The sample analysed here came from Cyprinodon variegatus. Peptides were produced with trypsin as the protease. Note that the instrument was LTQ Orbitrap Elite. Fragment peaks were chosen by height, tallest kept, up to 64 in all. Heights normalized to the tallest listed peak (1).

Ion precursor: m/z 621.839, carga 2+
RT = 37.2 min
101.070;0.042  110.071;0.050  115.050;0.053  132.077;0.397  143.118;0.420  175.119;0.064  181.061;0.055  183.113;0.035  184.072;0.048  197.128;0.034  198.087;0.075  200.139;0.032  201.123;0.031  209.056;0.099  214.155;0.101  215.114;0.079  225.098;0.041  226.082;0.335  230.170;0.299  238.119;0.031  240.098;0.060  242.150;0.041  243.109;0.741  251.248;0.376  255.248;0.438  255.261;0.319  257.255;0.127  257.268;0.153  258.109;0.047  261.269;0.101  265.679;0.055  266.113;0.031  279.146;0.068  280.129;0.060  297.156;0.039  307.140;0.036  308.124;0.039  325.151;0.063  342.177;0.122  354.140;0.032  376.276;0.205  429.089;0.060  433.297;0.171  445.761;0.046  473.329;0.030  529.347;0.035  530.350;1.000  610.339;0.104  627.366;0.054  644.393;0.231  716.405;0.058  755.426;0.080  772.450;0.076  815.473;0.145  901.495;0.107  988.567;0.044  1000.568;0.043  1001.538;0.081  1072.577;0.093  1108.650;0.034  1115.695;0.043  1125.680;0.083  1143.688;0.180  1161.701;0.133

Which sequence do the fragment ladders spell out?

The precursor ion (m/z 621.839, charge 2+) has a neutral mass of 1241.663 Da.

y series (read from the C-terminus; start 19.018, water plus a proton):
y1 376.276: +357.258 = K(+229.16)
y2 433.297: +57.021 = G
y3 530.350: +97.053 = P
y4 644.393: +114.043 = N
y5 772.450: +128.057 = Q
y6 901.495: +129.045 = E
y7 1000.568: +99.073 = V
MH+ - last y ion: 242.10 = a mass that would fit N + Q

Start at 1.007 (a proton) and follow the b series from the N-terminus:
b2 243.109: +242.102 = a mass that would fit N + Q
b3 342.177: +99.068 = V

What the steps support is [242.102]VEQNPGK(+229.16); they leave the rest open.

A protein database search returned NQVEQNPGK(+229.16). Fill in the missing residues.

NQ weighs 242.102, for the gap of 242.102.
Calculated mass 1241.657 Da; observed 1241.663 Da.

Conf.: very strong
Interpreted peaks: 101.07 imm(Q), 215.11 a2, 225.10 b2-H2O, 226.08 b2-NH3, 230.17 whole tag, 243.11 b2, 325.15 b3-NH3, 342.18 b3, 376.28 y1, 433.30 y2, 530.35 y3, 627.37 y4-NH3, 644.39 y4, 755.43 y5-NH3, 772.45 y5, 901.50 y6, 1000.57 y7